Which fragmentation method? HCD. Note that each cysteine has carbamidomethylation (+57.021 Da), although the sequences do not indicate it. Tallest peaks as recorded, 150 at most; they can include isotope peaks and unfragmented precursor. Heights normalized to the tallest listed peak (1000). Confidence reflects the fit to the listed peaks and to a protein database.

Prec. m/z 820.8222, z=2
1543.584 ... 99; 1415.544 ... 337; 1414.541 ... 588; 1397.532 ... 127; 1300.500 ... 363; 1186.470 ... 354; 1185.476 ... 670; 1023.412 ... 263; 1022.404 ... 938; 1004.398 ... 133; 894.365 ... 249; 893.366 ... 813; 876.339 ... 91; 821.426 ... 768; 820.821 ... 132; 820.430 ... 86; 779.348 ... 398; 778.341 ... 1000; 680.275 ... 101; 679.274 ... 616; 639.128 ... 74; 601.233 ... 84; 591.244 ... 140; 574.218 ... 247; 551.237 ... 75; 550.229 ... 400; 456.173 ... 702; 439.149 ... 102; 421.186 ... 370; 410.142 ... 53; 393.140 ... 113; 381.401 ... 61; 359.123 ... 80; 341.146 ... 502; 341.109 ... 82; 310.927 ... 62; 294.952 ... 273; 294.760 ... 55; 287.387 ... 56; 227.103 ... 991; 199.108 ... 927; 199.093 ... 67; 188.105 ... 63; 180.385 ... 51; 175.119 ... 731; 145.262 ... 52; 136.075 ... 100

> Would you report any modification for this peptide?
Negative.

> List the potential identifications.
1. PENDYEDVEEMDR (0.99)

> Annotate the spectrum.
y1	175.119
y3	421.186
y4	550.229
y5	679.274
y6	778.341
y7	893.366
y8	1022.404
y9	1185.476
y10	1300.500
y11	1414.541
y12	1543.584
b2	227.103
b3	341.146
b4	456.173
y7-NH3	876.339
y8-H2O	1004.398
b4-NH3	439.149
a2	199.108
parent^2	820.821
internal NDY	393.140
imm Y	136.075
y4 iso1	551.237
y5 iso1	680.275
y6 iso1	779.348
y7 iso1	894.365
y8 iso1	1023.412
y9 iso1	1186.470
y11 iso1	1415.544

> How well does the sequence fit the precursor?
Against the calculated m/z of 820.8227, the error is -0.6 ppm.

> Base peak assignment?
m/z 778.341 is identified as y6, representing the last 6 residues (VEEMDR), charge 1+.